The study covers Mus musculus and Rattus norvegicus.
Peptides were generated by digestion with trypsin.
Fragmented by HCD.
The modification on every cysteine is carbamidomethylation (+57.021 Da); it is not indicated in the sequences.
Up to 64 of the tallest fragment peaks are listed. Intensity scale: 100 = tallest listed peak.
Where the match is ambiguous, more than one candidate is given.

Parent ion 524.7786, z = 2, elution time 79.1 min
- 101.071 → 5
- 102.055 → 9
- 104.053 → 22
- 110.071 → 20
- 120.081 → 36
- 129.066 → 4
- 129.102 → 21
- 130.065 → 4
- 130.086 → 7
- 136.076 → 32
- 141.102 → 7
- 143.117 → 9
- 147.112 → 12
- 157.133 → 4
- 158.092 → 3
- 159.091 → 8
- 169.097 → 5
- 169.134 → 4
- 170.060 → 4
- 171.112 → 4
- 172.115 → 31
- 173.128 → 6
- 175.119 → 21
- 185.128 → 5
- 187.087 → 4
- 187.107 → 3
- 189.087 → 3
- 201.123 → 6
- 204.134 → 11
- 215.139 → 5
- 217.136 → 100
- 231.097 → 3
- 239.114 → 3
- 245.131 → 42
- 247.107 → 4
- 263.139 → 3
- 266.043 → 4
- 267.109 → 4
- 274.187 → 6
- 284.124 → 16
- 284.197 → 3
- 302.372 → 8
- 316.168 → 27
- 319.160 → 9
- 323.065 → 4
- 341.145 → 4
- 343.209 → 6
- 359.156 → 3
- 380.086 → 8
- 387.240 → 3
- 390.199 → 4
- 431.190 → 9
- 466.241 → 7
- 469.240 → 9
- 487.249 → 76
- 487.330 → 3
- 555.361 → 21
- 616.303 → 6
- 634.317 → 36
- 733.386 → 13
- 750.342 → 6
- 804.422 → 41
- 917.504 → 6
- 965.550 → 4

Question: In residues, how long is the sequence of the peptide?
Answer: Number of residues: 10.

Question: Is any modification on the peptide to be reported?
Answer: Yes, it carries deamidation on N8.

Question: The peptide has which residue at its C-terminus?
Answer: K, that is, lysine.

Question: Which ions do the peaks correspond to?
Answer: a2 = 217.136, y5 = 487.249, b2 = 245.131, y8 = 804.422, y6 = 634.317, Imm-F = 120.081, b3 = 316.168, Imm-M = 104.053, y1-H2O = 129.102, int PAN(deam) = 284.124, y7 = 733.386, y1 = 147.112, y2 = 204.134, y3 = 319.160, int FPAN(deam) = 431.190, int AV-CO = 143.117, y1-NH3 = 130.086, int PA-CO = 141.102, y9 = 917.504, int LA = 185.128, int PA = 169.097, int PAN(deam)G = 341.145, y4 = 390.199, int AV = 171.112, int LA-CO = 157.133, int LAV = 284.197, y2-NH3 = 187.107

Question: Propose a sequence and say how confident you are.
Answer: MLAVFPAN(deam)GK, 99%

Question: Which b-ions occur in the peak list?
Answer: b2 and b3.

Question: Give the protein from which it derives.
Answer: Sodium channel protein type 1 subunit alpha (Scn1a, A2APX8, Mus musculus), residues 631 to 640.

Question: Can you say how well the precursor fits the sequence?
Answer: Taking 524.7784 as the calculated m/z, the error equals +0.3 ppm.

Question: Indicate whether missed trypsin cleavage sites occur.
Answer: Missed sites: 0.